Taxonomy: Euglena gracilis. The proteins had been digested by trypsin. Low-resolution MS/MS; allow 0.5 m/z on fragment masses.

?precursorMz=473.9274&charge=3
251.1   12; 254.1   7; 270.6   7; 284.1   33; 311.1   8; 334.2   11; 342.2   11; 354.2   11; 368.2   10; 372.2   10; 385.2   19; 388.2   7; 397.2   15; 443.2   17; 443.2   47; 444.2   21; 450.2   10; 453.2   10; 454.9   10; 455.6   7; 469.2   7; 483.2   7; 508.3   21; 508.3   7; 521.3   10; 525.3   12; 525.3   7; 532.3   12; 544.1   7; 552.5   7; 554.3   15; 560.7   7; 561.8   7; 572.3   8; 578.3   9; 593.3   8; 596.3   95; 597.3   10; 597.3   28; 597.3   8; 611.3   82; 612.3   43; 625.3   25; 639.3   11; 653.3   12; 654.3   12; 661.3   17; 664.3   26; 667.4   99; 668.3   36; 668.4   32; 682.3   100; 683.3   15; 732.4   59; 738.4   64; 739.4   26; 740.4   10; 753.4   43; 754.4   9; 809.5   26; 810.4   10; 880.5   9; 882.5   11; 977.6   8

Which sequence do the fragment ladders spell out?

The 3+ precursor at m/z 473.9274 corresponds to a neutral mass of 1418.760 Da.

Reading the y ions from the C-terminus, with water plus a proton (19.018) as the start:
y2 284.1: +265.1 = maybe H + K/Q; order not shown
y3 397.2: +113.1 = L/I
y4 525.3: +128.1 = K/Q
y5 596.3: +71.0 = A
y6 667.4: +71.1 = A
y7 738.4: +71.0 = A
y8 809.5: +71.1 = A
y9 880.5: +71.0 = A
y10 977.6: +97.1 = P
Remaining mass between the last y ion and MH+: 442.2 = residues left unassigned

b ladder from the N-terminus, baseline proton = 1.007:
b? 372.2: +371.2 = residues left unassigned
b? 443.2: +71.0 = A
b? 611.3: +168.1 = maybe A + P; order not shown
b? 682.3: +71.0 = A
b? 753.4: +71.1 = A

Putting the steps together: [371.2]APAAAAA(K/Q)L[265.1]. This is not a full sequence. I and L are not distinguished.

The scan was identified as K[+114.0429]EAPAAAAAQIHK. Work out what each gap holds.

371.2 = K[+114.0429]E (calculated 371.180)
265.1 = HK (calculated 265.154)
The whole peptide comes to 1418.763 Da, against 1418.760 measured.

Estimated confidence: 99%
Assigned peaks:
* 284.1 = y2
* 334.2 = y6 2+
* 342.2 = b6 2+
* 354.2 = b2-H2O
* 368.2 = b7-H2O 2+
* 372.2 = b2
* 397.2 = y3
* 443.2 = b3
* 508.3 = y4-NH3
* 525.3 = y4
* 578.3 = y5-H2O
* 593.3 = b5-H2O
* 596.3 = y5
* 597.3 = y5 iso1
* 611.3 = b5
* 612.3 = b5 iso1
* 664.3 = b6-H2O
* 667.4 = y6
* 668.3 = y6 iso1
* 682.3 = b6
* 683.3 = b6 iso1
* 738.4 = y7
* 739.4 = y7 iso1
* 753.4 = b7
* 754.4 = b7 iso1
* 809.5 = y8
* 810.4 = y8 iso1
* 880.5 = y9
* 977.6 = y10